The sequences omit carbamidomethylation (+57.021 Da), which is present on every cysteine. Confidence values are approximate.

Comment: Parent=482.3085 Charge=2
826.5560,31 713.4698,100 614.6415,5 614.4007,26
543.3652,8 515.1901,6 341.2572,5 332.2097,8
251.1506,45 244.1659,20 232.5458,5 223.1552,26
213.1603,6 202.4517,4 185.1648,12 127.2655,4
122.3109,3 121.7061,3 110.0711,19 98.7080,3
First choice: HLVAVLVGR [very strong, 99%]
Mods: none; Elemental formula: C44H78N14O10; Precursor error: -0.1 ppm; Cleavages seen: 4 of 8; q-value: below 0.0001; Taxon: Ferrimicrobium acidiphilum; Precursor neutral mass: 962.602 Da
Peak labels:
m/z 713.4698: y7
m/z 251.1506: b2
m/z 826.5560: y8
m/z 223.1552: a2
m/z 614.4007: y6
m/z 110.0711: imm(H)
m/z 185.1648: internal LV-CO
m/z 332.2097: b3-H2O
m/z 543.3652: y5
m/z 213.1603: internal LV

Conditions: In terms of species, the sample is from Ferrimicrobium acidiphilum DSM 19497. Cells lysed in 1% SDS with sonication, reduced with TCEP, alkylated with iodoacetamide, chloroform-methanol precipitated, trypsin digested, SepPak cleaned, basic reverse phase fractionated into 12 fractions; nano C18 LC on Orbitrap Fusion, DDA HCD. Conditions of this sample: strain: DSM 19497; material: cells. The protease here was trypsin. Measured on Orbitrap Fusion (HCD).